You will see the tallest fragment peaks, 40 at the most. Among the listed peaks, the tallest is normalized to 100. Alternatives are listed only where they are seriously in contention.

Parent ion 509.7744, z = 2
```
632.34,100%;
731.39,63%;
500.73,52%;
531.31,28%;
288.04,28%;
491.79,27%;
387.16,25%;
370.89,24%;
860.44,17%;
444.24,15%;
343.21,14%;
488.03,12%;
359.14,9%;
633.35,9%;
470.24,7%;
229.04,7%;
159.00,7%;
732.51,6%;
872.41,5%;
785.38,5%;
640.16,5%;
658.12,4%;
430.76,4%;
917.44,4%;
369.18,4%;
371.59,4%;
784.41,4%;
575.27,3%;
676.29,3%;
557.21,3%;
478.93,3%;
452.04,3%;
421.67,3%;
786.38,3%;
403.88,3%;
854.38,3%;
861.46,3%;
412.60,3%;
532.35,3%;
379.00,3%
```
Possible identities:
1. TGEVTSTPVK 99%
Molecular formula: C43H75N11O17; Calculated mass: 1017.5342 Da; Explained intensity: 80%; Order not fixed by the main ion series: P8-V9
Peak annotations: 632.34 [y6], 731.39 [y7], 500.73 [parent-H2O 2+], 531.31 [y5], 288.04 [b3], 387.16 [b4], 860.44 [y8], 444.24 [y4], 343.21 [y3], 359.14 [a4], 633.35 [y6 isotope], 470.24 [b5-H2O], 229.04 [y2-NH3], 159.00 [b2], 732.51 [y7 isotope], 872.41 [b9], 430.76 [y8 2+], 917.44 [y9], 369.18 [b4-H2O], 575.27 [b6], 676.29 [b7], 557.21 [b6-H2O], 854.38 [b9-H2O], 861.46 [y8 isotope], 532.35 [y5 isotope]

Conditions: Protease for the digest: trypsin. Peptides were fragmented with CID and the spectra were recorded on LTQ Orbitrap Velos. Fragment masses are of low resolution, good to about 0.5 m/z.